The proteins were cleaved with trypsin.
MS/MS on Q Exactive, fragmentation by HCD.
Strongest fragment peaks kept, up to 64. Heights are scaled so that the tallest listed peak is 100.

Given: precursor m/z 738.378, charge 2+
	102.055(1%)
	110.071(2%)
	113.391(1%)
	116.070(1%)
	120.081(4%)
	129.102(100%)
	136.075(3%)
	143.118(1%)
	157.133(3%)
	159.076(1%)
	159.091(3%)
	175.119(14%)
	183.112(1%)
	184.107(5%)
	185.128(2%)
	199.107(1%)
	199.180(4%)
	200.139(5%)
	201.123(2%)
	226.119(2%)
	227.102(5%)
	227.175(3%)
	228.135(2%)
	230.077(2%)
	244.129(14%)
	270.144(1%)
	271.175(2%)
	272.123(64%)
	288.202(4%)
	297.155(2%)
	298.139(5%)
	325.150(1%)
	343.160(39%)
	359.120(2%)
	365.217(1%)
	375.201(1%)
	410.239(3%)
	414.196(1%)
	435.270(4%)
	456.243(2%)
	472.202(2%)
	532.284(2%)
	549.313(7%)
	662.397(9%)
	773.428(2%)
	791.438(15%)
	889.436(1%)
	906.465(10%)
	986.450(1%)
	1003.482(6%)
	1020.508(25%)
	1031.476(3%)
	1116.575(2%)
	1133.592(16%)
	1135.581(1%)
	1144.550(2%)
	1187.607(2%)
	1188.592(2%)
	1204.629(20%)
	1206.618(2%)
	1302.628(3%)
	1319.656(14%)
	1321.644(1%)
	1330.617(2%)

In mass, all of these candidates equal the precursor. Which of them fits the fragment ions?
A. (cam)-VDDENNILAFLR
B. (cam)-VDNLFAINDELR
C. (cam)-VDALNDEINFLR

Candidate C: (cam)-VDALNDEINFLR. Tally of matched b and y ions: 6 for A, 5 for B and 14 for C.

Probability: 0.85
Identified fragments: [(102.055, "immonium E"), (120.081, "immonium F"), (129.102, "a1"), (157.133, "internal AL-CO"), (175.119, "y1"), (185.128, "internal AL"), (200.139, "internal LN-CO"), (228.135, "internal LN"), (230.077, "internal ND"), (244.129, "a2"), (271.175, "y2-NH3"), (272.123, "b2"), (288.202, "y2"), (325.150, "b3-H2O"), (343.160, "b3"), (359.120, "internal NDE"), (375.201, "internal INF"), (414.196, "internal DALN"), (435.270, "y3"), (456.243, "b4"), (472.202, "internal LNDE"), (532.284, "y4-NH3"), (549.313, "y4"), (662.397, "y5"), (773.428, "y6-H2O"), (791.438, "y6"), (889.436, "y7-NH3"), (906.465, "y7"), (1003.482, "y8-NH3"), (1020.508, "y8"), (1116.575, "y9-NH3"), (1133.592, "y9"), (1187.607, "y10-NH3"), (1204.629, "y10"), (1302.628, "y11-NH3"), (1319.656, "y11")]